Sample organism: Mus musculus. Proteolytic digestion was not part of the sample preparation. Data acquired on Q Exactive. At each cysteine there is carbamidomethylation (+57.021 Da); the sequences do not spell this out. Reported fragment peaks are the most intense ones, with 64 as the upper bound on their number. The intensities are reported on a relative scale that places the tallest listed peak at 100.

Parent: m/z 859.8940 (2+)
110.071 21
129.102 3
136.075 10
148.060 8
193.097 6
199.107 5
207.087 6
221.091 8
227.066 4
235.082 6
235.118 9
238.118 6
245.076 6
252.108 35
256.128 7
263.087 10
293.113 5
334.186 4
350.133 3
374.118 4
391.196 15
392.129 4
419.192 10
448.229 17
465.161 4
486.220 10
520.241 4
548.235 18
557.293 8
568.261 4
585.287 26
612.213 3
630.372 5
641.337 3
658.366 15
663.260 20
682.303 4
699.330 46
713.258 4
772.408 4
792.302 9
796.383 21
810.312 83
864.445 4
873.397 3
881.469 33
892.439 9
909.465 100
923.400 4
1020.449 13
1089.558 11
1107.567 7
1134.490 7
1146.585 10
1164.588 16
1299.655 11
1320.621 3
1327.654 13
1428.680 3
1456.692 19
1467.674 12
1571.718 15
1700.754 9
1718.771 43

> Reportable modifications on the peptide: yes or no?
No.

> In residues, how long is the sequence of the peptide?
15 residues long.

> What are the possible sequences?
HNPHVNPLPTGYEDE, probability 0.98

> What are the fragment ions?
imm H = 110.071 | imm Y = 136.075 | y1 = 148.060 | internal GY-CO = 193.097 | internal PT = 199.107 | internal GY = 221.091 | b2-NH3 = 235.082 | internal PH = 235.118 | internal PTG-H2O = 238.118 | y2-H2O = 245.076 | b2 = 252.108 | internal PTG = 256.128 | y2 = 263.087 | internal YE = 293.113 | internal PHV = 334.186 | internal GYE = 350.133 | y3-H2O = 374.118 | y3 = 392.129 | internal PTGY = 419.192 | internal NPHV = 448.229 | internal GYED = 465.161 | b4 = 486.220 | internal PTGYE = 548.235 | a5 = 557.293 | b5-NH3 = 568.261 | b5 = 585.287 | y5 = 612.213 | internal PHVNPL = 658.366 | internal PTGYED = 663.260 | b6-NH3 = 682.303 | b6 = 699.330 | y6 = 713.258 | y7-H2O = 792.302 | b7 = 796.383 | y7 = 810.312 | a8 = 881.469 | b8-NH3 = 892.439 | b8 = 909.465 | y8 = 923.400 | y9 = 1020.449 | b10-H2O = 1089.558 | b10 = 1107.567 | y10 = 1134.490 | b11-H2O = 1146.585 | b11 = 1164.588 | a12 = 1299.655 | b12 = 1327.654 | b13 = 1456.692 | y13 = 1467.674 | b14 = 1571.718 | prec = 1718.771